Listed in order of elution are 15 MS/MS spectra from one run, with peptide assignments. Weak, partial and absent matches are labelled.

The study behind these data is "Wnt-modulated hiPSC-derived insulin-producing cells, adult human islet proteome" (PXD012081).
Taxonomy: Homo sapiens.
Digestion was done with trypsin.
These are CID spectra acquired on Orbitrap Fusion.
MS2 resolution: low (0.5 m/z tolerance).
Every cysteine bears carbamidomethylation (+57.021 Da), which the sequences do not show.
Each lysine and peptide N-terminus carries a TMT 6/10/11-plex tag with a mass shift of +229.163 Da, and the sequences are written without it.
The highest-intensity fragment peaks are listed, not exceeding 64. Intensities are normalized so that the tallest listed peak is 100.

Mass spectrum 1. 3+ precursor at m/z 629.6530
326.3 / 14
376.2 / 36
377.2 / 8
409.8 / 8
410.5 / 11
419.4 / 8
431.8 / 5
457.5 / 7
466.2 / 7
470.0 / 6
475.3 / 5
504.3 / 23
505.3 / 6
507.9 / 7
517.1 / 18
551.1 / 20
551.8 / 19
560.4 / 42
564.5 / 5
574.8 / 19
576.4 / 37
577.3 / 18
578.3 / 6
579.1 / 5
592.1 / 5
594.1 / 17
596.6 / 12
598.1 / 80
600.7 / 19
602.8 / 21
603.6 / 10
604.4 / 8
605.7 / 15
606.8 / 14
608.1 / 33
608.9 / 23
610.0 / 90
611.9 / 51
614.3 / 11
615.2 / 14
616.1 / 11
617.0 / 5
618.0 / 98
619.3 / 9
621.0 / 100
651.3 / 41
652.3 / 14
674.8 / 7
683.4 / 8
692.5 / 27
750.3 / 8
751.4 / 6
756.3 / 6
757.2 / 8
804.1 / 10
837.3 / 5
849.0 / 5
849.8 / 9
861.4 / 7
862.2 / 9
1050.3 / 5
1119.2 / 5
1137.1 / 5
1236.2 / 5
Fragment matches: y1 +K at 376.2, y2 +Q at 504.3, y3 +M[Oxidation] at 651.3, y3^2+ at 326.3, y4 +V at 750.3, y5 +S at 837.3, y5^2+ at 419.4, y6^2+ +T at 470.0, b6 at 862.2, b6^2+ at 431.8, b8 +ST at 1050.3, b11^2+ +SVM[Oxidation] at 692.5, b12^2+ +Q at 756.3, b4-18 at 614.3, b7-18^2+ at 466.2, b9-18^2+ at 560.4, b10-18^2+ at 610.0, b11-18^2+ at 683.4, y1 M+1 at 377.2, y2 M+1 at 505.3, y3 M+1 at 652.3
Candidate: DASEETSTSVM[Oxidation]QK, 0.99

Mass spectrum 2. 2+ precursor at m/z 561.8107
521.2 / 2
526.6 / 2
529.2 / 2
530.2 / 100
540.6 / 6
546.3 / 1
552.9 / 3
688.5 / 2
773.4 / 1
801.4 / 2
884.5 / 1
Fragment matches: b5 at 688.5, parent-18^2+ at 552.9
Candidate: GSSLNIM[Oxidation]R, 0.90

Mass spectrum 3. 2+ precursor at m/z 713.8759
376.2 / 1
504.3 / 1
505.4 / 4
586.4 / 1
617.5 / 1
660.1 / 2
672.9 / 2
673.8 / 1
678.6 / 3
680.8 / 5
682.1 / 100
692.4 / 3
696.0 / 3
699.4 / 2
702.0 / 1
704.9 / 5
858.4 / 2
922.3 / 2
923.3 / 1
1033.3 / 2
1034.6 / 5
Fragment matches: y1 +K at 376.2, y2 +Q at 504.3, b2 +CD at 505.4, b7-17 at 1034.6, parent-18^2+ at 704.9
Candidate: CDM[Oxidation]SALQK, 0.90

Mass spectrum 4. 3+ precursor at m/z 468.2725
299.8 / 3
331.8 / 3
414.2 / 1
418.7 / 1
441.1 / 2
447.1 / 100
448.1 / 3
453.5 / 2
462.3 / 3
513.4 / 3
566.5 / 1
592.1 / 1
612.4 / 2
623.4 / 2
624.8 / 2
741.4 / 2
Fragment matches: y5^2+ at 331.8, b3 +ALV at 513.4, b5 +VE at 741.4, parent-18^3+ at 462.3
Candidate: ALVVEM[Oxidation]SRPR, 0.85; alternatively something unlisted, 0.15

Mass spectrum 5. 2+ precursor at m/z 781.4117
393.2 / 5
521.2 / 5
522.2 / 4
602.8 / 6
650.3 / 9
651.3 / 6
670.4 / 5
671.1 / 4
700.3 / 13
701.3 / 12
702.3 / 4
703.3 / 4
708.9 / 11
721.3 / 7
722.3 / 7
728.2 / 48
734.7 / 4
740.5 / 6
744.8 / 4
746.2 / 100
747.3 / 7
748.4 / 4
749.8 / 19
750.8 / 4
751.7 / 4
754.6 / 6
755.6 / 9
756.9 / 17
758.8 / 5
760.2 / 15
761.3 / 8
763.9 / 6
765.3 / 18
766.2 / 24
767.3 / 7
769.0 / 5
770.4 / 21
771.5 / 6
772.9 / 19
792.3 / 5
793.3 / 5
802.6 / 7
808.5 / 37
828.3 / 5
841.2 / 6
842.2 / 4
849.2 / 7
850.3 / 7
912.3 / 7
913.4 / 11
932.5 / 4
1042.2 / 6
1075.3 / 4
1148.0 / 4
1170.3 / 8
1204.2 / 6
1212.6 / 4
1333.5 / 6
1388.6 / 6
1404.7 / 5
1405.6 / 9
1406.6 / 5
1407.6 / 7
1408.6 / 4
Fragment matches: y7 at 770.4, y9 +AA at 912.3, b1 +Y at 393.2, b3 +QE at 650.3, b4 +A at 721.3, b5 +A at 792.3, y7 M+1 at 771.5
Candidate: YQEAAGPQEALR, 0.90

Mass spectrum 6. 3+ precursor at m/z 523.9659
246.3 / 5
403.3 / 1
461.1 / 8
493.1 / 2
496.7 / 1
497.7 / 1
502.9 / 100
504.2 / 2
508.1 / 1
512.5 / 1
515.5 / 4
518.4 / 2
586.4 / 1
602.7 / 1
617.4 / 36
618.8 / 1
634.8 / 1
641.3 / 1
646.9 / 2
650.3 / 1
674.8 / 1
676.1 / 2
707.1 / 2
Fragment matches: b4^2+ at 461.1
Candidate: KAFDM[Oxidation]ISQR, 0.80; alternatively something unlisted, 0.20

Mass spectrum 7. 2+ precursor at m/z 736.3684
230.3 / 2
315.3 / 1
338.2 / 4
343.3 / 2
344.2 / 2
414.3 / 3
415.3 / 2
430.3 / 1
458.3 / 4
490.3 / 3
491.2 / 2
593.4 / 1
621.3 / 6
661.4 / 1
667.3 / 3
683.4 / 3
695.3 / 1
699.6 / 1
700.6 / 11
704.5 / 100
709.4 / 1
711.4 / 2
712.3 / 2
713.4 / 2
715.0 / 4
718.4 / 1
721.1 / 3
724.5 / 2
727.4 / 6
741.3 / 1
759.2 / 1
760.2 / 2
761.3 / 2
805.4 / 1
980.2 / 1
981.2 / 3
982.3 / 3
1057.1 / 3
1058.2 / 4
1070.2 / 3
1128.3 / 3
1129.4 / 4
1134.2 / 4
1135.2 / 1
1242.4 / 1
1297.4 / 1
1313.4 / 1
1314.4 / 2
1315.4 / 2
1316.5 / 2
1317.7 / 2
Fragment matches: y2 +YR at 338.2, y5 +SIE at 667.3, parent-18^2+ at 727.4
Candidate: EAM[Oxidation]VESIEYR, 0.65; alternatively something unlisted, 0.35

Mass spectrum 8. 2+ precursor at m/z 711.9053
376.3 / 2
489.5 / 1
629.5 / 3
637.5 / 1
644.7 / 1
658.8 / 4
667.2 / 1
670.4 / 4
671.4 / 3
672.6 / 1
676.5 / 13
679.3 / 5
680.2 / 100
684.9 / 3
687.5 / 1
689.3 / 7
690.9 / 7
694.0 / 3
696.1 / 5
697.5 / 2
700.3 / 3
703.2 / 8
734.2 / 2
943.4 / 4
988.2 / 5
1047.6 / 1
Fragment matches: y1 +K at 376.3, y2 +L at 489.5, y4 +SI at 689.3, b7 at 1047.6, parent-18^2+ at 703.2
Candidate: M[Oxidation]QNDSILK, 0.90

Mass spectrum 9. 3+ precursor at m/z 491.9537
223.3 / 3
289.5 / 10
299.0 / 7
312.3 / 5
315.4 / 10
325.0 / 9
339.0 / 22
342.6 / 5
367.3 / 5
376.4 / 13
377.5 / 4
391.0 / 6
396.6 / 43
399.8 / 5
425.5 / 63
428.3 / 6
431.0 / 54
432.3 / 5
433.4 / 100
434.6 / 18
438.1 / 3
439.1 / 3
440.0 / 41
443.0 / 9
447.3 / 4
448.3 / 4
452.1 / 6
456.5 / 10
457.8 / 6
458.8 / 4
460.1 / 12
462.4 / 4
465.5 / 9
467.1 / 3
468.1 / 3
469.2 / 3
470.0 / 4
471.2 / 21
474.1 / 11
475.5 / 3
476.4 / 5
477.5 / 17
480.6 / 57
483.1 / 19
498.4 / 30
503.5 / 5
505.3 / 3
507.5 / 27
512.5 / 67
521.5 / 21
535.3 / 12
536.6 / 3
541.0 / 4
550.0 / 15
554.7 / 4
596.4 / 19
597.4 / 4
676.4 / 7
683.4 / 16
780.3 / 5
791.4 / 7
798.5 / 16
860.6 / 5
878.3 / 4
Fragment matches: y1 +K at 376.4, y2 +G at 433.4, y3 +Y at 596.4, y4 +S at 683.4, y5 +D at 798.5, b1 +H at 367.3, b2 +I at 480.6, b3^2+ +P at 289.5, b4^2+ +V at 339.0, b5^2+ +D at 396.6, b6^2+ +S at 440.0, b7^2+ +Y at 521.5, b8^2+ +G at 550.0, b2-18 at 462.4, b6-18^2+ at 431.0, b7-18^2+ at 512.5, y1 M+1 at 377.5, y2 M+1 at 434.6, y3 M+1 at 597.4
Candidate: HIPVDSYGK, 0.99

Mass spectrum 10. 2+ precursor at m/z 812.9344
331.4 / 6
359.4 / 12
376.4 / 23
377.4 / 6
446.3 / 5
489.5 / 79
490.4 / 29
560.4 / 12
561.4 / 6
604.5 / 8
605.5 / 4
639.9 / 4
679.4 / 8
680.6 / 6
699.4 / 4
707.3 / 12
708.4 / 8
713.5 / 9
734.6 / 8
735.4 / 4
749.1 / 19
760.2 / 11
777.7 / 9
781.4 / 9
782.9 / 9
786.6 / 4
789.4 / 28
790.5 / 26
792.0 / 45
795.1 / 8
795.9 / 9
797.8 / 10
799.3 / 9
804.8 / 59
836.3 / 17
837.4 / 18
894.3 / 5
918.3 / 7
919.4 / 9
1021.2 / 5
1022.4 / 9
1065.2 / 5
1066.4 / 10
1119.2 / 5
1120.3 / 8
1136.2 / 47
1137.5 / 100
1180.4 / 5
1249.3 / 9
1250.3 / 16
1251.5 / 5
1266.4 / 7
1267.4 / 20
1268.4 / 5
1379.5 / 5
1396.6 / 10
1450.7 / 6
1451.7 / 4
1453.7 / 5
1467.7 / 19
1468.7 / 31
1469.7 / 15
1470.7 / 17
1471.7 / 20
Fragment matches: y1 +K at 376.4, y2 +I at 489.5, y3 +D at 604.5, y5 +GQ at 789.4, b2 +ES at 446.3, b3 +N at 560.4, b4 +F at 707.3, b5 +E at 836.3, a1 at 331.4, a4 at 679.4, b1 or y1-17 at 359.4, parent-17^2+ at 804.8, y1 M+1 at 377.4, y2 M+1 at 490.4, b3 M+1 at 561.4
Candidate: ESNFEGQDIK, 0.99

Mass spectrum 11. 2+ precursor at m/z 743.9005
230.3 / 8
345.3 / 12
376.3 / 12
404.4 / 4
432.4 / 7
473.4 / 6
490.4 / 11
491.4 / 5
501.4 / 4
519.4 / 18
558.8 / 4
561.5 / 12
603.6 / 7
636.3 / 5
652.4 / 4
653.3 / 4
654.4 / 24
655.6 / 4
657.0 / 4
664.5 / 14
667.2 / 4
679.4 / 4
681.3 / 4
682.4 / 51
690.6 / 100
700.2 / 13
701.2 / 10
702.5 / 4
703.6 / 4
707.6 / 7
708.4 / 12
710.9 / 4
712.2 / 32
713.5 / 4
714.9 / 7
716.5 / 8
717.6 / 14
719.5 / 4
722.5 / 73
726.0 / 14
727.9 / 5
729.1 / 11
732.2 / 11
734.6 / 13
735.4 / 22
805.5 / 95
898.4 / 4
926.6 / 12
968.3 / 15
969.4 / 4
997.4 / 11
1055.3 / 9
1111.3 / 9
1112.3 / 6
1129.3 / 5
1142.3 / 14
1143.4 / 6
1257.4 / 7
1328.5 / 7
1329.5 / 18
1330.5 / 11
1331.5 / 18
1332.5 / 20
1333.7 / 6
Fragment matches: y1 +K at 376.3, y2 +N at 490.4, y3 +A at 561.5, y4 +F at 708.4, y5 +P at 805.5, b1 +D at 345.3, b2 +S at 432.4, b3 +S at 519.4, b4 +Y at 682.4, b6 +PF at 926.6, b7 +A at 997.4, y2-17 at 473.4, b3-18 at 501.4, b4-18 at 664.5, a2 at 404.4, a4 at 654.4, a6 at 898.4
Candidate: DSSYPFANK, 0.99

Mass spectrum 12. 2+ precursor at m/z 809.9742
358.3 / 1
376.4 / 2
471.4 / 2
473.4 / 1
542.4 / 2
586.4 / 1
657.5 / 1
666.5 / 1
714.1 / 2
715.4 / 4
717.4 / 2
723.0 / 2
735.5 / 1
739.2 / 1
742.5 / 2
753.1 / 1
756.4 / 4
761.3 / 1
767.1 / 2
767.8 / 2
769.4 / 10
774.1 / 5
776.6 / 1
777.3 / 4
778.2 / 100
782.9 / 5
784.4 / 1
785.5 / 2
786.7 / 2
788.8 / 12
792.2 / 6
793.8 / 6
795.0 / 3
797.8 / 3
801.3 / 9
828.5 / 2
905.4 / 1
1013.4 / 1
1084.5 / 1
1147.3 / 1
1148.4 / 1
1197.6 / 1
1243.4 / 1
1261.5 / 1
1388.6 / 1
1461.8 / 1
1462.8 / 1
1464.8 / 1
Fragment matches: y1 +K at 376.4, parent-18^2+ at 801.3
Candidate: QLANM[Oxidation]VNNLK, 0.90

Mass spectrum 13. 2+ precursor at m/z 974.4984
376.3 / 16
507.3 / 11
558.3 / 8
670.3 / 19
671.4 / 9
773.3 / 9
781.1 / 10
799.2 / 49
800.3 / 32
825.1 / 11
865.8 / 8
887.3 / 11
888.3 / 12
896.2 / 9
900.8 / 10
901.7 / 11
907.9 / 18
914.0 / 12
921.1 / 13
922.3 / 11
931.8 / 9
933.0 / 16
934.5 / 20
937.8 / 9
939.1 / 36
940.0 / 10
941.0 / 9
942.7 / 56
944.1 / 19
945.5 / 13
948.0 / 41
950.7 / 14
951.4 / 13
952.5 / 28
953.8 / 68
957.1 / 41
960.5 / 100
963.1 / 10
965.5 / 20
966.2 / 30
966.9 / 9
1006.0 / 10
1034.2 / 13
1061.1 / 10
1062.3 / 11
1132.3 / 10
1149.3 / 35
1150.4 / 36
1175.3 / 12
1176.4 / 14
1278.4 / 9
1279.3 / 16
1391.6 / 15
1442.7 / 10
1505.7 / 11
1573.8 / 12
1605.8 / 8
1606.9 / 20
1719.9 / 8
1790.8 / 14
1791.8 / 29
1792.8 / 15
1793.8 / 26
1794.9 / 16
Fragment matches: y1 +K at 376.3, y2 +M at 507.3, y3 +Y at 670.3, y4 +E at 799.2, y7 +NFD at 1175.3, y11 at 1605.8, b3 +LTN at 558.3, b5 +SQ at 773.3, b6 +N at 887.3, b8 +FD at 1149.3, b9 +E at 1278.4, y5-18 at 896.2, b8-17 at 1132.3, parent-18^2+ at 965.5, y3 M+1 at 671.4, y4 M+1 at 800.3
Candidate: LTNSQNFDEYMK, 0.99

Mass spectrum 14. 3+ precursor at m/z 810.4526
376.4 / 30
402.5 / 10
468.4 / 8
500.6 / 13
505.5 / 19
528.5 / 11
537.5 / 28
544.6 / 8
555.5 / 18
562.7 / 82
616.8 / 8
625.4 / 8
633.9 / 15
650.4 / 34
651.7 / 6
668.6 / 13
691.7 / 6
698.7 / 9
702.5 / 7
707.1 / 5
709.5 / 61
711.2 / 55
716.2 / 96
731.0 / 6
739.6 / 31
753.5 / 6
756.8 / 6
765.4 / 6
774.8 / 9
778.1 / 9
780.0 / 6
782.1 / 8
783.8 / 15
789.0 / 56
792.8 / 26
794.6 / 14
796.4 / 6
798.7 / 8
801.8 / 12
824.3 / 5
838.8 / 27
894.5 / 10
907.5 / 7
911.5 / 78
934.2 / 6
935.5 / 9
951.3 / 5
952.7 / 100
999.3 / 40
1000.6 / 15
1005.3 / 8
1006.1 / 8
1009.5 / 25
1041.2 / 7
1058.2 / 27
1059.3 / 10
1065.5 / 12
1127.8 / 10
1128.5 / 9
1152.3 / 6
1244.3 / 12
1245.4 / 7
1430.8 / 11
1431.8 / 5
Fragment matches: y9 at 999.3, y9^2+ at 500.6, y13^2+ at 711.2, y14^2+ +G at 739.6, y16^2+ +AQ at 838.8, y22^2+ at 1065.5, b4 at 528.5, b5 +P at 625.4, b7 +GA at 753.5, b8 +A at 824.3, b9 +Q at 952.7, b10 +G at 1009.5, b10^2+ at 505.5, b14 at 1430.8, b14^2+ at 716.2, b16^2+ +PG at 792.8, b18^2+ +QT at 907.5, b22^2+ at 1128.5, y15-18^2+ at 794.6, b9-17 at 935.5, b13-18^2+ at 650.4, b14-18^2+ at 707.1, a8 at 796.4, b14 M+1 at 1431.8
Candidate: AGGLPGAAQGPPNLPGQTTIQVR, 0.90

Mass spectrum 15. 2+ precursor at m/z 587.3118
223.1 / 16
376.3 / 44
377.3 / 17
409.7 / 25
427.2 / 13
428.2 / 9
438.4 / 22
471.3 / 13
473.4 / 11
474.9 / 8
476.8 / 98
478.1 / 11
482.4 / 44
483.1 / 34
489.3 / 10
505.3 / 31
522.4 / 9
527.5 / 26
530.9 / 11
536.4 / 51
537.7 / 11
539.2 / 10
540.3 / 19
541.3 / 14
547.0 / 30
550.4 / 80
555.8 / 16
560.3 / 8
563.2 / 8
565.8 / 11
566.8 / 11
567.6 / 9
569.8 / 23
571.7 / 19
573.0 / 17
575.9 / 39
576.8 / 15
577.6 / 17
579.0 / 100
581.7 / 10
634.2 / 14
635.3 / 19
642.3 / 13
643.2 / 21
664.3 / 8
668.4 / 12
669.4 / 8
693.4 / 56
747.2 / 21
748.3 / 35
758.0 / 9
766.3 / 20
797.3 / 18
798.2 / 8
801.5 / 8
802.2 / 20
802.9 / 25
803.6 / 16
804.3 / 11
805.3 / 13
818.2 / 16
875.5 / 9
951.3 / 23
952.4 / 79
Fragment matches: b2 +QL at 471.3, b3 +Y at 634.2, b4 +L at 747.2, b5 +G at 804.3, b6 +M[Oxidation] at 951.3, parent-17^2+ at 579.0
Candidate: QLYLGM[Oxidation]FG, 0.90